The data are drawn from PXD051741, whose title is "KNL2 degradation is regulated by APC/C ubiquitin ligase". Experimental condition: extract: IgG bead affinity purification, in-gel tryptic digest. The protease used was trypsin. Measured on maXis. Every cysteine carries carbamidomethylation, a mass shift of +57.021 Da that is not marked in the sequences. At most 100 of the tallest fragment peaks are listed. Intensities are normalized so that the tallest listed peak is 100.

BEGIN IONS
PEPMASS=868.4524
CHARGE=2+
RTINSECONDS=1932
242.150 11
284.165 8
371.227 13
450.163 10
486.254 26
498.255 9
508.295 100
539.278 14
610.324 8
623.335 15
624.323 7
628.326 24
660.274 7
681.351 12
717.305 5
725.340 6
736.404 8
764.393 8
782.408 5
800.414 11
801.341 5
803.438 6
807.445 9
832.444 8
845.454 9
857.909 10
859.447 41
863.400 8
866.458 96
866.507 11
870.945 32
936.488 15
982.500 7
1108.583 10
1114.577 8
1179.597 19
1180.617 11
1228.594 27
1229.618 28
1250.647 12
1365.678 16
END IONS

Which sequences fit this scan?
EKIDAAATEALDPHVR
Confidence: near certain, 99%

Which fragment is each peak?
b3 (371.23), b4 (486.25), y4 (508.30), b5-H2O (539.28), b6-H2O (610.32), y5 (623.34), b6 (628.33), b7-H2O (681.35), y6 (736.40), b8-H2O (782.41), b8 (800.41), y7 (807.45), precursor-H2O 2+ (859.45), y8 (936.49), b10-H2O (982.50), y10 (1108.58), y11 (1179.60), b12 (1228.59), y12 (1250.65), y13 (1365.68)

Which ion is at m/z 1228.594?
The peak at m/z 1228.594 is the ion b12, which here means the first 12 residues (EKIDAAATEALD), charge 1+.